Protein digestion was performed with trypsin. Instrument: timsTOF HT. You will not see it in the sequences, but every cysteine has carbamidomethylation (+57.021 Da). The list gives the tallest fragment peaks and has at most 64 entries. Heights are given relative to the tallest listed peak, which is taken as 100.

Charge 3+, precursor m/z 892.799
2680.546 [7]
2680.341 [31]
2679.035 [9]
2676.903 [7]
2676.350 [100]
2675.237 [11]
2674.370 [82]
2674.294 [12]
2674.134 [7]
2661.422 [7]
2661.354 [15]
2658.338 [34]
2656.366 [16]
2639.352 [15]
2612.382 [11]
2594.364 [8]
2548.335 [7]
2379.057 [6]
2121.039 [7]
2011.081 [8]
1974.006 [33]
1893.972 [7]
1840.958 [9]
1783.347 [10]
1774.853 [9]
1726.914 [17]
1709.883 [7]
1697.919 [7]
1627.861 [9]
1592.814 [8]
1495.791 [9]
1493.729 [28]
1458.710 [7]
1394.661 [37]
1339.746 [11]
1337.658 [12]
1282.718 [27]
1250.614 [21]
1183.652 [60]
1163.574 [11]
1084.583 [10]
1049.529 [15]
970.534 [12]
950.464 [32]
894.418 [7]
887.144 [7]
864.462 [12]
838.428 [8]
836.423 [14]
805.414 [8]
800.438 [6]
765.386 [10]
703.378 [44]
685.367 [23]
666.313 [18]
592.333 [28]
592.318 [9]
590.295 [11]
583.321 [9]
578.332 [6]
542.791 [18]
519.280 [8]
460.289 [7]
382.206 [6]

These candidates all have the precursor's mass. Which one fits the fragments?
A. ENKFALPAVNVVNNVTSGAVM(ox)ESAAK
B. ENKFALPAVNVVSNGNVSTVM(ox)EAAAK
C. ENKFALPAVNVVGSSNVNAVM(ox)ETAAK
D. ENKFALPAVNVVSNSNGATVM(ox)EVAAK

Answer: C

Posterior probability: 98%
Labelled peaks: 519.280 = y5, 666.313 = y6, 765.386 = y7, 836.423 = y8, 950.464 = y9, 1049.529 = y10, 1163.574 = y11, 1250.614 = y12, 1337.658 = y13, 1394.661 = y14, 1493.729 = y15, 1592.814 = y16, 1974.006 = y20, 590.295 = b5, 703.378 = b6, 800.438 = b7, 970.534 = b9, 1084.583 = b10, 542.791 = b10²⁺, 1183.652 = b11, 592.333 = b11²⁺, 1282.718 = b12, 1339.746 = b13, 1627.861 = b16, 1726.914 = b17, 1840.958 = b18, 2011.081 = b20, 685.367 = b6-H2O, 583.321 = b11-H2O²⁺, 1495.791 = b15-H2O, 805.414 = b16-H2O²⁺, 1709.883 = b17-NH3, 1893.972 = b19-H2O